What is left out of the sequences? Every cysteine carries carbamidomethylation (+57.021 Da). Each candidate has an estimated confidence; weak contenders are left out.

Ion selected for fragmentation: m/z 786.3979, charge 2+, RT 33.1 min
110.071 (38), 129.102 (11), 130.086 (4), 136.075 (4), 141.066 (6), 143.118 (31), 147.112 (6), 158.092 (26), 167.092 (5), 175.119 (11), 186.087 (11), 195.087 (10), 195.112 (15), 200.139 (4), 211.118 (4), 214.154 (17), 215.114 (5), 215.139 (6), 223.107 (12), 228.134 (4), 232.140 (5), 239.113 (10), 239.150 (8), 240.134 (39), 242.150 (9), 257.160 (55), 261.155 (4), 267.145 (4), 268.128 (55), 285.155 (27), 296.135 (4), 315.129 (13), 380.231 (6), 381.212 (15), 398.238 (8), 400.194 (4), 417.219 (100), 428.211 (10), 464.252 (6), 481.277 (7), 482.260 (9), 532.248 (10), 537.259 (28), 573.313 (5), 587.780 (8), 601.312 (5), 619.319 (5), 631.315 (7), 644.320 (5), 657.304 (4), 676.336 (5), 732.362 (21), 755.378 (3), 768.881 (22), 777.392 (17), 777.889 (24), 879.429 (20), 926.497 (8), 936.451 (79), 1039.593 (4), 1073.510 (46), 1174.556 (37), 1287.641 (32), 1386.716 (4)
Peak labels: no assignments
Top candidate: none found

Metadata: The origin of the sample is Escherichia coli. Peptides were generated by digestion with trypsin. Mass spectrometer: Q Exactive. Fragmentation method: HCD.